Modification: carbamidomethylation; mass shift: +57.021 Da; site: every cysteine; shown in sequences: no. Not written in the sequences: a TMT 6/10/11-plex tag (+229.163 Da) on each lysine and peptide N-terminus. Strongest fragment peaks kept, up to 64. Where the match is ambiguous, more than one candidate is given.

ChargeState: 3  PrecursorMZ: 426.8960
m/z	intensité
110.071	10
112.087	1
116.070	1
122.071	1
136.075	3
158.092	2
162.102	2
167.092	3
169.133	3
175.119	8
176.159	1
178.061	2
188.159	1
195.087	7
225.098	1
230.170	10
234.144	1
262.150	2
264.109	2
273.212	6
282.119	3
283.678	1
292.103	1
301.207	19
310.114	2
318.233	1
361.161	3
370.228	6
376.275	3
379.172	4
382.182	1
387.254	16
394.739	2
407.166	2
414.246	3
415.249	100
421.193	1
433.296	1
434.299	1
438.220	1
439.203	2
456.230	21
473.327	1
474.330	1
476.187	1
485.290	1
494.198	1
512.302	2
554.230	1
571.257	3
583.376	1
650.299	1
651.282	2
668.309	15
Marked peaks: y1 = 175.119 | y2 = 262.150 | y4 = 456.230 | y5 = 571.257 | y6 = 668.309 | b1 = 301.207 | b2 = 415.249 | b3 = 512.302 | y1-NH3 = 158.092 | y3-NH3 = 382.182 | y4-H2O = 438.220 | y4-NH3 = 439.203 | y5-NH3 = 554.230 | y6-H2O = 650.299 | y6-NH3 = 651.282 | a1 = 273.212 | a2 = 387.254 | int. GH-CO = 167.092 | int. GH = 195.087 | int. HS = 225.098 | int. GHS-H2O = 264.109 | int. GHS = 282.119 | int. DGH = 310.114 | int. PDGH = 407.166 | int. PDGHS = 494.198 | imm H = 110.071 | imm R-NH3 = 112.087 | tag ion = 230.170
Candidate sequences:
1. ANPVPDGHSR (very high)
Elemental formula: C51[13C]4H88N17[15N]O17; Monoisotopic mass: 1277.6679 Da; Precursor error: -1.4 ppm; Share of listed intensity explained: 83%; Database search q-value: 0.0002; From protein: Endothelin-converting enzyme 1 (ECE1, P42892); Protein positions: 136-145; Taxon: Homo sapiens; Observed mass: 1277.666 Da

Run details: Source organism: Homo sapiens. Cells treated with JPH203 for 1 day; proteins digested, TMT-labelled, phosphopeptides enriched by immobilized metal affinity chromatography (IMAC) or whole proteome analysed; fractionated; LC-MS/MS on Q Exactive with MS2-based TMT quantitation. Recorded for this sample: strain: KKU-213; material: biliary tract cancer cells; extract: whole proteome. Digested with trypsin. Measured on Q Exactive.